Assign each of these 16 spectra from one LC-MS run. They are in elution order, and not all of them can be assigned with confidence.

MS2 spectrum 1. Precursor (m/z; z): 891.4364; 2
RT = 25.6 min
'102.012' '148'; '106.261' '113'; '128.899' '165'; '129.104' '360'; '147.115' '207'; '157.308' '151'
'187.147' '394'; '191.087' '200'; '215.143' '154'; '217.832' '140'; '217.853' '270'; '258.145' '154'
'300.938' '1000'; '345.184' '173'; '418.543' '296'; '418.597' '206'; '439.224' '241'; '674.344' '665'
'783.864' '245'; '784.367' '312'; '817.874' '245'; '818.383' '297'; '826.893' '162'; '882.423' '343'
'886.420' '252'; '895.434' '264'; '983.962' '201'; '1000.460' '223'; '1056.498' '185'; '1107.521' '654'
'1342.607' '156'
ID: TLSEKDPDNRADYEK at M+1
Probability correct: 0.85
Next best: none
Bonds covered: 6 of 14
Fragment matches:
* 129.104 = y1-H2O
* 147.115 = y1
* 187.147 = a2
* 215.143 = b2
* 258.145 = y2-H2O
* 439.224 = y3
* 674.344 = b6
* 783.864 = y13++
* 784.367 = y13++ isotope
* 817.874 = b14++
* 882.423 = parent-NH3++
* 886.420 = b8
* 895.434 = y7
* 1000.460 = b9
* 1107.521 = y9
* 1342.607 = b12

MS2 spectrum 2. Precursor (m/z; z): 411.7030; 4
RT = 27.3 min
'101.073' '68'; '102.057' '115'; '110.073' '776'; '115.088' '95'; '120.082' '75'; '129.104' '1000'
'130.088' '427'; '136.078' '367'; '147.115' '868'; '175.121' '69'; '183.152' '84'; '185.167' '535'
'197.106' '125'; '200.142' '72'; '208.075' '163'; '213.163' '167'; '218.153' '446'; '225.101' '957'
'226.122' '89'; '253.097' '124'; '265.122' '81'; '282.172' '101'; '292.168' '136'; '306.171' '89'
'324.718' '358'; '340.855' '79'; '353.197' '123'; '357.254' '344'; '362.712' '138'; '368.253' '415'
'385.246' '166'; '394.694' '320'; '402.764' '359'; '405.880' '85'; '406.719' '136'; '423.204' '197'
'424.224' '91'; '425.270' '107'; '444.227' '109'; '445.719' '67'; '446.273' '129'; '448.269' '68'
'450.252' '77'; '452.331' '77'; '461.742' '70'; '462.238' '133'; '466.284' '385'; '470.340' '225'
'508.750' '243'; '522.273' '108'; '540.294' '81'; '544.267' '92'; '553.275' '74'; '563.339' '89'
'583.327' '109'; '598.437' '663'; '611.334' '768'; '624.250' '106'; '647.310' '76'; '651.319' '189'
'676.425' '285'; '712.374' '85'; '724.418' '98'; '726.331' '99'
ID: not identified

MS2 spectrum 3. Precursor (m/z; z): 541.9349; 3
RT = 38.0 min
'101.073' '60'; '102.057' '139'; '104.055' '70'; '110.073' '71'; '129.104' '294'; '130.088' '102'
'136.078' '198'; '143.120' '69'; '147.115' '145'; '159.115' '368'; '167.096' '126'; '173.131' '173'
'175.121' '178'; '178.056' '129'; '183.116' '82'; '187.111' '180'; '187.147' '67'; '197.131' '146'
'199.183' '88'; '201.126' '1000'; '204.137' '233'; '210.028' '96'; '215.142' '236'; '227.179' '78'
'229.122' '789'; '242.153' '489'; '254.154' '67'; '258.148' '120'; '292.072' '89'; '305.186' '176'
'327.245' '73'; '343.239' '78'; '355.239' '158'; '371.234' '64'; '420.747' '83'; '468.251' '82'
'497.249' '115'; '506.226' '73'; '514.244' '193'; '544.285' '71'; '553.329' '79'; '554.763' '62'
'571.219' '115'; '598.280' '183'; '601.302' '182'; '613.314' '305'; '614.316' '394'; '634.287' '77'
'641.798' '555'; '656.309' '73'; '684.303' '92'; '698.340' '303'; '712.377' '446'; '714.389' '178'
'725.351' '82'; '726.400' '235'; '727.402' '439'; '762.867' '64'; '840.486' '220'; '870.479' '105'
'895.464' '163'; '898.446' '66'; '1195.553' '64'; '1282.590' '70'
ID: VEISSDSH(+57.02)PFYTGK
Probability correct: 0.70
Next best: none
Fragment matches:
* 102.057 = imm. E
* 110.073 = imm. H
* 129.104 = y1-H2O
* 130.088 = y1-NH3
* 136.078 = imm. Y
* 147.115 = y1
* 187.111 = y2-NH3
* 201.126 = a2
* 204.137 = y2
* 229.122 = b2
* 305.186 = y3
* 468.251 = y4
* 497.249 = y8++
* 554.763 = y9++
* 598.280 = y10++
* 641.798 = y11++
* 698.340 = y12++
* 712.377 = y6
* 762.867 = y13++
* 1195.553 = y10
* 1282.590 = y11

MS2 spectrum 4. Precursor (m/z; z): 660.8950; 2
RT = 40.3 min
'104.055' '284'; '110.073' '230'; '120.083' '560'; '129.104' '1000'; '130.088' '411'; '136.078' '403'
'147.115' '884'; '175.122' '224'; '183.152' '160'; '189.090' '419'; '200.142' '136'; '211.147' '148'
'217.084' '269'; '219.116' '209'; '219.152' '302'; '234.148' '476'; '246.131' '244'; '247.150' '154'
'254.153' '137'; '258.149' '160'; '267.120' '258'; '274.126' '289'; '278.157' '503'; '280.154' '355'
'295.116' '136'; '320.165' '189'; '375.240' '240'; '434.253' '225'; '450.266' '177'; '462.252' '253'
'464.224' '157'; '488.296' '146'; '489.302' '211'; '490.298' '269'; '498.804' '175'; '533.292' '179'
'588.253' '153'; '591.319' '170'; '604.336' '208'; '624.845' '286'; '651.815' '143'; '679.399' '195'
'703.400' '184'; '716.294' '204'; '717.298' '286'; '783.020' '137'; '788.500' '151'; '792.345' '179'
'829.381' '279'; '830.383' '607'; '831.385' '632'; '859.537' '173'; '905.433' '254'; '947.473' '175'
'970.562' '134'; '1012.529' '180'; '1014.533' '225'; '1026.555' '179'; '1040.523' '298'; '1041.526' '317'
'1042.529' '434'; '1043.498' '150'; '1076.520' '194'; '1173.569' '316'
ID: (+26.02)-LGGAHAAVITAVSK
Probability correct: 0.85
Next best: none
Precursor mass error: +14.6 ppm
Bonds covered: 7 of 13
Fragment matches:
* 110.073 = imm. H
* 129.104 = y1-H2O
* 130.088 = y1-NH3
* 147.115 = y1
* 234.148 = y2
* 254.153 = b3
* 258.149 = int. AVS
* 450.266 = b10-H2O++
* 462.252 = b5
* 498.804 = y10++
* 533.292 = b6
* 703.400 = b8
* 788.500 = y8
* 859.537 = y9
* 970.562 = b11-H2O

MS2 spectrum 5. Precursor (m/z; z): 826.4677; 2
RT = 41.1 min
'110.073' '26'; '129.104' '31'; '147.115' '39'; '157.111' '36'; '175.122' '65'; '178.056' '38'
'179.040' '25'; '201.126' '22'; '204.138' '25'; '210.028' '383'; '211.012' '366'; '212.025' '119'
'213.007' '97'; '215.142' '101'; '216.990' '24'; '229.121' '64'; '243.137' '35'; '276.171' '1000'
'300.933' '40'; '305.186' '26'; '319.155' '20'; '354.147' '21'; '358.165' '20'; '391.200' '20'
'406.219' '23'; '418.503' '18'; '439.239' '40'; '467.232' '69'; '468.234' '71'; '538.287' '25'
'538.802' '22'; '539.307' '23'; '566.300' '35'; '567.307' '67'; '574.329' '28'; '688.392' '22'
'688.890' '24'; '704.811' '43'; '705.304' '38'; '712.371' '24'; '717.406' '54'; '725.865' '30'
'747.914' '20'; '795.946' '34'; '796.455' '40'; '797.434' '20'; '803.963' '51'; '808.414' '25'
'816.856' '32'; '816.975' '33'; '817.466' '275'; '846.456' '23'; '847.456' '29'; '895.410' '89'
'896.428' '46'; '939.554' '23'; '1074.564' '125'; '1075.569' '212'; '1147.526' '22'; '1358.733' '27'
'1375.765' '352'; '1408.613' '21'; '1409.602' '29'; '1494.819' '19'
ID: RNNATLGLVHAIDTR at M+1
Probability correct: 0.99
Next best: none
Bonds covered: 7 of 14
Fragment matches:
* 110.073 = imm. H
* 157.111 = y1-H2O
* 175.122 = y1
* 276.171 = y2
* 391.200 = y3
* 538.802 = b10++
* 539.307 = y10-NH3++
* 574.329 = b11++
* 688.392 = b13++
* 688.890 = b13++ isotope
* 712.371 = y6
* 747.914 = y14++
* 816.975 = parent-H2O++
* 817.466 = parent-NH3++
* 939.554 = b9
* 1358.733 = b13-NH3
* 1375.765 = b13
* 1494.819 = y14

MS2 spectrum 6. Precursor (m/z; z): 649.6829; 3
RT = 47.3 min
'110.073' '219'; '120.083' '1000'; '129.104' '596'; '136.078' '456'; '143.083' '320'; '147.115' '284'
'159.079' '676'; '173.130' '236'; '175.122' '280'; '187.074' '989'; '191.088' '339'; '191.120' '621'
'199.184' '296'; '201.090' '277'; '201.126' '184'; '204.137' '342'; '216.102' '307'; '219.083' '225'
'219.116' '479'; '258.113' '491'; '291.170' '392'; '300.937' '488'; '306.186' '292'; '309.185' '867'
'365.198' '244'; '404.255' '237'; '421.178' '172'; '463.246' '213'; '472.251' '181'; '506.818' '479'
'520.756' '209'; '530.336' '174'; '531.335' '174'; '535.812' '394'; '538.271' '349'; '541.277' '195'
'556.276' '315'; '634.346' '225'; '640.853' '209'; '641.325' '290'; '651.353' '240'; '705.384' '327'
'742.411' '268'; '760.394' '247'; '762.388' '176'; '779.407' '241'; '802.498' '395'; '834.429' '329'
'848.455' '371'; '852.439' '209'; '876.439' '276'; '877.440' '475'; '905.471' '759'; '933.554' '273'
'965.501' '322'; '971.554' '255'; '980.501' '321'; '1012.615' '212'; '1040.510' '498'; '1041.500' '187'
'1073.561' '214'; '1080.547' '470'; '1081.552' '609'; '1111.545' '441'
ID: unknown

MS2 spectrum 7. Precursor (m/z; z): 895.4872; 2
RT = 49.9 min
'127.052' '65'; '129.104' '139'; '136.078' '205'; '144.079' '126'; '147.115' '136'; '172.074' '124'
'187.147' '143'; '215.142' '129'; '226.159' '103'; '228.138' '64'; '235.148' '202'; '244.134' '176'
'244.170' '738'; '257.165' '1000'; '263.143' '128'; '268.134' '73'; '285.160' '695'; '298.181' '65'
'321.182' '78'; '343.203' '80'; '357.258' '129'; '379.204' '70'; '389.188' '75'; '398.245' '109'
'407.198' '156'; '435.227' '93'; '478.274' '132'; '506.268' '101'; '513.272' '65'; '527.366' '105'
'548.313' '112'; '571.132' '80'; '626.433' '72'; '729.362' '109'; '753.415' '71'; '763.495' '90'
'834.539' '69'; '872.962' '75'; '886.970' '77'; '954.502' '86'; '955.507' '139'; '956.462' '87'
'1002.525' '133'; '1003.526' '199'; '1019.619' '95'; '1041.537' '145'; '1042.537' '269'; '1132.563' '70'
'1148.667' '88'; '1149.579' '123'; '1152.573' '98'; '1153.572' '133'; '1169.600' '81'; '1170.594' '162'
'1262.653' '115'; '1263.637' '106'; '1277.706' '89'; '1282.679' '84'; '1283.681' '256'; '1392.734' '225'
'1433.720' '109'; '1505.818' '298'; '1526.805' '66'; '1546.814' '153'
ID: (+57.02)-NILDEENAAHVGIIPK
Probability correct: 0.75
Next best: none
Fragment matches:
* 129.104 = y1-H2O
* 144.079 = a1
* 147.115 = y1
* 172.074 = b1
* 226.159 = y2-H2O
* 244.170 = y2
* 257.165 = a2
* 268.134 = b2-NH3
* 285.160 = b2
* 357.258 = y3
* 398.245 = b3
* 513.272 = b4
* 527.366 = y5
* 626.433 = y6
* 753.415 = y14++
* 763.495 = y7
* 834.539 = y8
* 886.970 = parent-NH3++
* 1019.619 = y10
* 1148.667 = y11
* 1277.706 = y12
* 1392.734 = y13
* 1433.720 = b13
* 1505.818 = y14
* 1546.814 = b14

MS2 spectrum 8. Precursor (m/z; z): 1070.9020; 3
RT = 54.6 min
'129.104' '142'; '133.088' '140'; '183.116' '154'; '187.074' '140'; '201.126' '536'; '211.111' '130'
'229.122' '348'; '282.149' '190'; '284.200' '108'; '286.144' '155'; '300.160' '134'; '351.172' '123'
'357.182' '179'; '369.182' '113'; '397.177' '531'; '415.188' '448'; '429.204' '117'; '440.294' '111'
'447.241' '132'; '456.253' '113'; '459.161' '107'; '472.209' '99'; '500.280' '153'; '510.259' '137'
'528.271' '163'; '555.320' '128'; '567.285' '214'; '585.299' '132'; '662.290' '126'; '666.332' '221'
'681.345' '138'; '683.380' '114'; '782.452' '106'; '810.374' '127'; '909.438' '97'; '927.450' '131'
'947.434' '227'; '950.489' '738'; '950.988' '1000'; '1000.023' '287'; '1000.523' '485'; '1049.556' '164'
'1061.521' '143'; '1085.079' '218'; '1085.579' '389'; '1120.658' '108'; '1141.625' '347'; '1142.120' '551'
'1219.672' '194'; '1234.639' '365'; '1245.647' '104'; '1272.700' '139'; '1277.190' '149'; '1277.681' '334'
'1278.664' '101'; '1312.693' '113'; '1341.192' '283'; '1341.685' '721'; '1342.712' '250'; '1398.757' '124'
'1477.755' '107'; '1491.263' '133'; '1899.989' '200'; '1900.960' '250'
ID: EVAN(+0.98)LGADGVLAVVPYYNKPSQAGIYAHYK at M+2
Probability correct: 0.90
Next best: none
Bonds covered: 15 of 29
Fragment matches:
* 129.104 = y1-H2O
* 201.126 = a2
* 211.111 = b2-H2O
* 229.122 = b2
* 282.149 = b3-H2O
* 284.200 = int. VLA
* 286.144 = int. VAN(+0.98)
* 300.160 = b3
* 357.182 = int. AN(+0.98)LG
* 397.177 = b4-H2O
* 415.188 = b4
* 447.241 = y3
* 500.280 = a5
* 510.259 = b5-H2O
* 528.271 = b5
* 567.285 = b6-H2O
* 585.299 = b6
* 666.332 = int. PYYNK
* 681.345 = y5
* 810.374 = b9-H2O
* 909.438 = b10-H2O
* 927.450 = b10
* 950.489 = y16++
* 950.988 = y16++ isotope
* 1000.023 = y17++
* 1000.523 = y17++ isotope
* 1049.556 = y18++
* 1085.079 = y19++
* 1085.579 = y19++ isotope
* 1141.625 = y20++
* 1142.120 = y20++ isotope
* 1219.672 = y22++
* 1234.639 = y11
* 1277.190 = y23++
* 1277.681 = y23++ isotope
* 1312.693 = y24++

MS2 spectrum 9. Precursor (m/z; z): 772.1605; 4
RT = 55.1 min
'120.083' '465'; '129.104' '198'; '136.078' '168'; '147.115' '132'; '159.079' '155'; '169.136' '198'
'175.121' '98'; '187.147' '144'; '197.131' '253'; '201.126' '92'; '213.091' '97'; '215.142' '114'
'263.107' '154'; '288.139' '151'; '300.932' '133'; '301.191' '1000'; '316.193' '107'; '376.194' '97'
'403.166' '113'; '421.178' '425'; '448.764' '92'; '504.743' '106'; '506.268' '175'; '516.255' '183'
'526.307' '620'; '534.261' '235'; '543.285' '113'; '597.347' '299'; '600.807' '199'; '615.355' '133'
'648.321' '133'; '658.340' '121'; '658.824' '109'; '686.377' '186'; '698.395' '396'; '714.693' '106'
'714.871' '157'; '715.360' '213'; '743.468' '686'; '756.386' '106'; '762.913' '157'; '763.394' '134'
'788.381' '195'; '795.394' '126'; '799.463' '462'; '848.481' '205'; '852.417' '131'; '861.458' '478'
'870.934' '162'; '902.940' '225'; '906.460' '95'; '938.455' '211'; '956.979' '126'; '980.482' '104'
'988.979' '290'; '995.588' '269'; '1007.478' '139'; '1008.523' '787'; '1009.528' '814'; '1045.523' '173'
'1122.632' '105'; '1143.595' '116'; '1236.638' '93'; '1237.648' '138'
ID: KC(+57.02)NLLGLPVITATQM(+15.99)LDSMQNNPRPTR at M+1
Probability correct: 0.90
Next best: none
Bonds covered: 12 of 26
Fragment matches:
* 175.121 = y1
* 448.764 = b8++
* 600.807 = y10++
* 686.377 = b6
* 714.871 = y12++
* 756.386 = y13-CH4SO++
* 788.381 = y13++
* 799.463 = b7
* 852.417 = y14++
* 870.934 = y15-CH4SO++
* 902.940 = y15++
* 906.460 = y16-CH4SO++
* 938.455 = y16++
* 956.979 = y17-CH4SO++
* 980.482 = y17-NH3++
* 988.979 = y17++
* 995.588 = b9
* 1045.523 = y18++
* 1143.595 = y20++

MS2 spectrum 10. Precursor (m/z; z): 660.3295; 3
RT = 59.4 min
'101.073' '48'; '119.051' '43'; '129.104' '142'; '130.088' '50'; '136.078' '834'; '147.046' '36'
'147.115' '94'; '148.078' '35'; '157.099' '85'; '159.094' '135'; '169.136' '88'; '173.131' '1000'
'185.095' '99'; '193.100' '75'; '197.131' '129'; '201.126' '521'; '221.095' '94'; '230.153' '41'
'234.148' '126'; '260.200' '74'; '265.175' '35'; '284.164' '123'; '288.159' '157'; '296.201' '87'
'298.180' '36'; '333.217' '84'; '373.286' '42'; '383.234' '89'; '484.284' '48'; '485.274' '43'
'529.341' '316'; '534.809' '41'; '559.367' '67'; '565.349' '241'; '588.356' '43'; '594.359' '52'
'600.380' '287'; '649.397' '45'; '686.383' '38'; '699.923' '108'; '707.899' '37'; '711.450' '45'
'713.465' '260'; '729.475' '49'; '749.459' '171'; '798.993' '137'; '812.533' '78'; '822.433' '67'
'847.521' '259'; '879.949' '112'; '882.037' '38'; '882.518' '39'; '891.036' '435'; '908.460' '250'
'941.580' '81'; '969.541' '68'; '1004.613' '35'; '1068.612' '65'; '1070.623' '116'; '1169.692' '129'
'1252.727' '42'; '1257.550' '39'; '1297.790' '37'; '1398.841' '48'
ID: YGN(+0.98)NDDRADDIAVWLLK
Probability correct: 0.90
Next best: YGNN(+0.98)DDRADDIAVWLLK 0.05
Too few site-determining ions to place the modification firmly.
Precursor mass error: +11.8 ppm
Bonds covered: 9 of 16
Fragment matches under the best match:
* 129.104 = y1-H2O
* 130.088 = y1-NH3
* 136.078 = imm. Y
* 147.115 = y1
* 159.094 = imm. W
* 193.100 = a2
* 221.095 = b2
* 260.200 = y2
* 373.286 = y3
* 559.367 = y4
* 707.899 = y12++
* 729.475 = y6
* 822.433 = y14++
* 879.949 = y15++
* 908.460 = y16++

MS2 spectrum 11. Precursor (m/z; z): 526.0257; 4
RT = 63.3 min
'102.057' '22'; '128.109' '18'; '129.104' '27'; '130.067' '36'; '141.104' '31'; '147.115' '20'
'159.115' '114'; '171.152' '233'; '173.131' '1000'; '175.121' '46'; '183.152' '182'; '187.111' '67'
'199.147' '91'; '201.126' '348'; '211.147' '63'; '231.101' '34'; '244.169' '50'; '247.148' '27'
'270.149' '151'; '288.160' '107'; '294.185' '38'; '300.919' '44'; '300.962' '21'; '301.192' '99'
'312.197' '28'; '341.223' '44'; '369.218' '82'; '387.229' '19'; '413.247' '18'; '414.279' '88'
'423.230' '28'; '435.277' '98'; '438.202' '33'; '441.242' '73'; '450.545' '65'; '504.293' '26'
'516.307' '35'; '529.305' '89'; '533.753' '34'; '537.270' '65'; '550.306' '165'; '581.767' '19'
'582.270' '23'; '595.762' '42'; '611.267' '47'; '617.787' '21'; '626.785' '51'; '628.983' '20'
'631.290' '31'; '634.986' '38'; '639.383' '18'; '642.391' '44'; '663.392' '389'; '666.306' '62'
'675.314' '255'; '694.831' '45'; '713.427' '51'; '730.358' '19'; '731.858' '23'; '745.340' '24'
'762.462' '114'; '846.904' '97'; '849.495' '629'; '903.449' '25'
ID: VVPITEIPADWEALDIGPK plus a calcium ion in place of two protons (+37.947 Da), site not determined
Probability correct: 0.90
Next best: none
Fragment matches:
* 102.057 = imm. E
* 129.104 = y1-H2O
* 147.115 = y1
* 171.152 = a2
* 199.147 = b2
* 244.169 = y2
* 294.185 = int. PIT-H2O
* 301.192 = y3
* 312.197 = int. PIT
* 413.247 = int. ALDI
* 414.279 = y4
* 441.242 = int. PITE
* 529.305 = y5
* 582.270 = y10-H2O++
* 617.787 = y11-H2O++
* 626.785 = y11++
* 639.383 = b6
* 642.391 = y6
* 666.306 = y12-H2O++
* 675.314 = y12++
* 713.427 = y7
* 731.858 = y13++
* 846.904 = y15++
* 903.449 = y16++

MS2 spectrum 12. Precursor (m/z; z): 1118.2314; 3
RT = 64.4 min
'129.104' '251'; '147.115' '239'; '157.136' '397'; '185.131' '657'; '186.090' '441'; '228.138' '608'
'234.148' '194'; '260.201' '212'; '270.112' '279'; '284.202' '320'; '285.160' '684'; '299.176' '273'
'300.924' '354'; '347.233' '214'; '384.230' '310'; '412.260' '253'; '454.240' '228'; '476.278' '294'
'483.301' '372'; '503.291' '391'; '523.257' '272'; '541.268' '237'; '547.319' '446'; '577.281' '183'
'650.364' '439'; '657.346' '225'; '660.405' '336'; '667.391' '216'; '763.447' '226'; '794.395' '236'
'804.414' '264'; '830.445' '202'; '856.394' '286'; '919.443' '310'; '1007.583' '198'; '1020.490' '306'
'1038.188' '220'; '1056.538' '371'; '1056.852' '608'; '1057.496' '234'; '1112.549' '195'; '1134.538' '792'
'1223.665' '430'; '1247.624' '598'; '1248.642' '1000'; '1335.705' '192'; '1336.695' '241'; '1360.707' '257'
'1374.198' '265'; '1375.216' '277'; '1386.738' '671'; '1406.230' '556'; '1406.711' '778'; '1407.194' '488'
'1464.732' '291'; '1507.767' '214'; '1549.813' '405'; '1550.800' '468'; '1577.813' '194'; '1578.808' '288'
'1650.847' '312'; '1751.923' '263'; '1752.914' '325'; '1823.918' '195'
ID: LAGPDSPAM(+15.99)PFASSIEKEFLINTDQVEAAMR at M+1
Probability correct: 0.90
Next best: none
Bonds covered: 12 of 30
Fragment matches:
* 157.136 = a2
* 185.131 = b2
* 270.112 = int. GPD
* 454.240 = b5
* 503.291 = int. EFLI
* 523.257 = b6-H2O
* 541.268 = b6
* 577.281 = y5
* 804.414 = y7
* 856.394 = b9
* 919.443 = y8
* 1020.490 = y9
* 1134.538 = y10
* 1247.624 = y11
* 1248.642 = y22++
* 1360.707 = y12
* 1507.767 = y13

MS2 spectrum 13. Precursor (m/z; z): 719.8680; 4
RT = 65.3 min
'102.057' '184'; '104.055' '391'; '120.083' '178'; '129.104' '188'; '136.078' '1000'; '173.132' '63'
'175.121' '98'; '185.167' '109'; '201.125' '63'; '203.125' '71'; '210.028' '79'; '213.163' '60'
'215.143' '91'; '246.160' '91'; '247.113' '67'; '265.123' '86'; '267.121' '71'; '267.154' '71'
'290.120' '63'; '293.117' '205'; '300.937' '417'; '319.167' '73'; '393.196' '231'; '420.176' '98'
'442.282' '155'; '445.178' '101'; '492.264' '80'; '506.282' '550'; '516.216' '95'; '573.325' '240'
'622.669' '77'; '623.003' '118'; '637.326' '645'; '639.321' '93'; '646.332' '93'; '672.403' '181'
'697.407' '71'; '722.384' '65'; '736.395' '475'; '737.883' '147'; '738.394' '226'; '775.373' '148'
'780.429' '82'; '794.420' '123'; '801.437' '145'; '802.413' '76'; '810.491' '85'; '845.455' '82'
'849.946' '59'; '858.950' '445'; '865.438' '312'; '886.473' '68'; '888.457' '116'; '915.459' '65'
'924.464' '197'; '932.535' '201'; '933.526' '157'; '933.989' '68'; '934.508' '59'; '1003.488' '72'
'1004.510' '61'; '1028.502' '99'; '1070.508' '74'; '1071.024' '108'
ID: ASLKDMELDKETLLEMYEVMLM(+15.99)AR at M+1
Probability correct: 0.99
Next best: none
Bonds covered: 15 of 23
Fragment matches:
* 102.057 = imm. E
* 104.055 = imm. M
* 136.078 = imm. Y
* 173.132 = int. SL-CO
* 175.121 = y1
* 201.125 = int. SL
* 215.143 = int. TL
* 246.160 = y2
* 265.123 = int. YE-CO
* 293.117 = int. YE
* 319.167 = y5++
* 393.196 = y3
* 442.282 = y4-CH4SO
* 492.264 = b13+++
* 506.282 = y4
* 573.325 = y5-CH4SO
* 637.326 = y5
* 646.332 = b6
* 736.395 = y6
* 737.883 = b13++
* 775.373 = b7
* 794.420 = b14++
* 801.437 = y7-CH4SO
* 849.946 = b15-H2O++
* 858.950 = b15++
* 865.438 = y7
* 888.457 = b8
* 915.459 = b16-H2O++
* 924.464 = b16++
* 1003.488 = b9
* 1028.502 = y8

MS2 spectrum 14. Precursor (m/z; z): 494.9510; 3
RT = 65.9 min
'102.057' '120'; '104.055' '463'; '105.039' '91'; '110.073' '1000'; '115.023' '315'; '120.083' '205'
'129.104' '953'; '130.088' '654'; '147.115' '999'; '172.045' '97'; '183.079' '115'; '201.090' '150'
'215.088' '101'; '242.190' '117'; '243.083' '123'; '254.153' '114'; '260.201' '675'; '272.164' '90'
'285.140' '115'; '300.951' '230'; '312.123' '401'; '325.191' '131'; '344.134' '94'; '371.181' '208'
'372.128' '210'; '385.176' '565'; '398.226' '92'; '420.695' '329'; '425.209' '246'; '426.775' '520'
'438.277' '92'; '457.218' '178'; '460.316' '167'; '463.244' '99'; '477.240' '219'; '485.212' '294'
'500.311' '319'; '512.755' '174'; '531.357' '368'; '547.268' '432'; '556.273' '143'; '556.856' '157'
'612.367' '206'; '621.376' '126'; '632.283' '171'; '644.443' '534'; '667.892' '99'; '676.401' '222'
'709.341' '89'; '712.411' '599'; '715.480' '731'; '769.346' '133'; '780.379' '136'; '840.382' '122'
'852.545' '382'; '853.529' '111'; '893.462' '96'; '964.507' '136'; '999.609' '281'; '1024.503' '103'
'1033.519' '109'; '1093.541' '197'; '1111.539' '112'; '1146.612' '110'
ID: MGAE(-18.01)IFHALASILK
Probability correct: 0.85
Next best: none
Precursor mass error: +16.6 ppm
Bonds covered: 11 of 13
Fragment matches:
* 104.055 = imm. M
* 110.073 = imm. H
* 120.083 = imm. F
* 129.104 = y1-H2O
* 130.088 = y1-NH3
* 147.115 = y1
* 183.079 = int. AE(-18.01)
* 242.190 = y2-H2O
* 254.153 = int. LAS-H2O
* 260.201 = y2
* 272.164 = int. LAS
* 285.140 = int. FH
* 398.226 = int. IFH
* 426.775 = y8++
* 460.316 = y4
* 500.311 = y9++
* 531.357 = y5
* 556.856 = y10++
* 612.367 = y11++
* 644.443 = y6
* 667.892 = y13-NH3++
* 676.401 = y13++
* 715.480 = y7
* 852.545 = y8
* 999.609 = y9

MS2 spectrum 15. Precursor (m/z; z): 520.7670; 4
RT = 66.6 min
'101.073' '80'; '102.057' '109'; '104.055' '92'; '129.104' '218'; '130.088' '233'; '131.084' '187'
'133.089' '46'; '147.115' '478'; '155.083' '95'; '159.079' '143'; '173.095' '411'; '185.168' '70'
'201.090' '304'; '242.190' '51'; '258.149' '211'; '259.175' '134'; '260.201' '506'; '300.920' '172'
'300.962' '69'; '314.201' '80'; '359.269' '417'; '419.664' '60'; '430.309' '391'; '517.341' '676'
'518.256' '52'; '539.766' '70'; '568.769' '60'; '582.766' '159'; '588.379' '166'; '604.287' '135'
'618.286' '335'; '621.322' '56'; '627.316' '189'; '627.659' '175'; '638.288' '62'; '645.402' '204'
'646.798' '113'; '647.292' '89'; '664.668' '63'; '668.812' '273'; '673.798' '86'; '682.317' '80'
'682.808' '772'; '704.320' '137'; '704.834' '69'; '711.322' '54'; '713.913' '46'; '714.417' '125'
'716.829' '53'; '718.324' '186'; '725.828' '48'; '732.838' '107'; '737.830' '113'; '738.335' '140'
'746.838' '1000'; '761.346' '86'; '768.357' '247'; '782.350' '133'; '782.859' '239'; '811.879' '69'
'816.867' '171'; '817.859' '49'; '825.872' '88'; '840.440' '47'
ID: AEAEEILAQLEEAGASAVIK and a calcium ion in place of two protons (+37.947 Da), position not fixed by the fragments
Probability correct: 0.90
Next best: none
Fragment matches:
* 101.073 = imm. Q
* 102.057 = imm. E
* 129.104 = y1-H2O
* 130.088 = y1-NH3
* 147.115 = y1
* 173.095 = a2
* 201.090 = b2
* 242.190 = y2-H2O
* 258.149 = int. SAV
* 259.175 = y5++
* 260.201 = y2
* 314.201 = y7-H2O++
* 359.269 = y3
* 430.309 = y4
* 517.341 = y5
* 588.379 = y6
* 627.316 = y12++
* 645.402 = y7
* 840.440 = y16++

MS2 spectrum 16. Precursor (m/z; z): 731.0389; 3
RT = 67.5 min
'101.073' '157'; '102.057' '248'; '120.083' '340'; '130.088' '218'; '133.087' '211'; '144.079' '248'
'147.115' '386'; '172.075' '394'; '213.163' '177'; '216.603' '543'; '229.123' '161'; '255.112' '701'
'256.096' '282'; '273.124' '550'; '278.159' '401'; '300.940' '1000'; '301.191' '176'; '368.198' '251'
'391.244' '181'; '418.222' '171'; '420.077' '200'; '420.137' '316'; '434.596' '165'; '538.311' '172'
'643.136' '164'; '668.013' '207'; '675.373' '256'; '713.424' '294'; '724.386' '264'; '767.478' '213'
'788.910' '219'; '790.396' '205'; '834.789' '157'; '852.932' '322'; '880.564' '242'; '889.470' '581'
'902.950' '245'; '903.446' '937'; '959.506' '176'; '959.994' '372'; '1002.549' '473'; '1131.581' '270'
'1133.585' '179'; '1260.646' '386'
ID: NGTLTEESVQ(+0.98)EIVDHFIMK
Probability correct: 0.95
Next best: none
Precursor mass error: +19.8 ppm
Bonds covered: 14 of 18
Fragment matches:
* 102.057 = imm. E
* 120.083 = imm. F
* 130.088 = y1-NH3
* 144.079 = a2
* 147.115 = y1
* 172.075 = b2
* 213.163 = int. IV
* 229.123 = int. VQ(+0.98)
* 255.112 = b3-H2O
* 256.096 = b3-NH3
* 273.124 = b3
* 278.159 = y2
* 368.198 = b4-H2O
* 391.244 = y3
* 538.311 = y4
* 675.373 = y5
* 790.396 = y6
* 852.932 = y14++
* 889.470 = y7
* 903.446 = y15++
* 959.994 = y16++
* 1002.549 = y8
* 1131.581 = y9
* 1260.646 = y10

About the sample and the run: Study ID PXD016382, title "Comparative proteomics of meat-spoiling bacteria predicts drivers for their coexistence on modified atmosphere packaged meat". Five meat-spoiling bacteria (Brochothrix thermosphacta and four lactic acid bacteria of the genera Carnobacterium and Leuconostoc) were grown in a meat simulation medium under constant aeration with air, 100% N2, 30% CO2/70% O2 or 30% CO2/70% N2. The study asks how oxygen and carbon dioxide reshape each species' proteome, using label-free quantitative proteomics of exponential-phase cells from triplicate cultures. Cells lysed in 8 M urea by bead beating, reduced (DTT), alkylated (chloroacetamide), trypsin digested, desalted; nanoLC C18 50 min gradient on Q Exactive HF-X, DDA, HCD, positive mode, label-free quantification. Sample conditions: material: bacterial cells; medium: meat simulation medium; time: exponential growth phase. Protease used: trypsin. Mass spectrometer: Q Exactive HF-X. Fragmentation method: HCD.